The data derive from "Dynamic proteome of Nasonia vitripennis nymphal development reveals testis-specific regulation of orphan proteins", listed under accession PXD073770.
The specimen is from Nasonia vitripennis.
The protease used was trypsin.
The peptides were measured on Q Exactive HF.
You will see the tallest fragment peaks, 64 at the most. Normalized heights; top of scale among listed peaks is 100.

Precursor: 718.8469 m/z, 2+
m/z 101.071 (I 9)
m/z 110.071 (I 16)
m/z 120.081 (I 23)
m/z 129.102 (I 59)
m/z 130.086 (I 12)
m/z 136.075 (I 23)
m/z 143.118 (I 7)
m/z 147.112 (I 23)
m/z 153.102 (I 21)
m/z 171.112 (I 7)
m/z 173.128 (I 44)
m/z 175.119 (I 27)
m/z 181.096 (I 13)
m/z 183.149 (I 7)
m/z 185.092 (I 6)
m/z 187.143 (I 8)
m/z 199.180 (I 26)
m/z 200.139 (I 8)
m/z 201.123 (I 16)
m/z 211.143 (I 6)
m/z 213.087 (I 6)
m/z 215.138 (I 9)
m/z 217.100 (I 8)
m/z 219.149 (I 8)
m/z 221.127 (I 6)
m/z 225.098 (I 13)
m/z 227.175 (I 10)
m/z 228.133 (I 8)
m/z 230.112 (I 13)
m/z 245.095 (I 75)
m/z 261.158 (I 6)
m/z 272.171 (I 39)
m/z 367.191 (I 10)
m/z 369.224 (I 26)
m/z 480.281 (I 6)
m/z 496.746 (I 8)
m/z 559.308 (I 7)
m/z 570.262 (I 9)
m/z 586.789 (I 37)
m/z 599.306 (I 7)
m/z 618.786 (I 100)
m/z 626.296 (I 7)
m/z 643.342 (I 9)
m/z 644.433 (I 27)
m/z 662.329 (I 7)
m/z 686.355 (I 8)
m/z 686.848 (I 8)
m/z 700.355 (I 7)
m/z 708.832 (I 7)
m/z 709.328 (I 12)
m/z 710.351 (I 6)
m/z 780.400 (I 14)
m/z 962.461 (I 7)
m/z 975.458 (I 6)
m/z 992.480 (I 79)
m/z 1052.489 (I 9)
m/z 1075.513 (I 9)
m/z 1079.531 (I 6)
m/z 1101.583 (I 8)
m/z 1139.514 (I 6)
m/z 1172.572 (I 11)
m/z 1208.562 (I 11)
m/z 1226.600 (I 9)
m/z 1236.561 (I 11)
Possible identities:
1) SLPM(+15.99)PDHYIGYK (0.99)
Modified residues: oxidation on M4; Elemental formula: C66H97N15O19S; Monoisotopic mass: 1435.6806 Da; Matched intensity: 49%; Bond coverage: 7 of 11; Precursor neutral mass: 1435.679 Da
Annotated peaks: y10 2+ at 618.786 | y8 at 992.480 | y1-H2O at 129.102 | a2 at 173.128 | y10-CH4SO 2+ at 586.789 | Y immonium at 136.075 | y1 at 147.112 | b2 at 201.123 | H immonium at 110.071 | y6 at 780.400 | y1-NH3 at 130.086 | y10-CH4SO at 1172.572 | y10 at 1236.561 | b9-H2O at 1052.489 | y9-CH4SO at 1075.513 | y9 2+ at 570.262 | y5 at 643.342 | parent-CH4SO 2+ at 686.848 | y8 2+ at 496.746 | y8-NH3 at 975.458 | y9 at 1139.514 | y4 at 480.281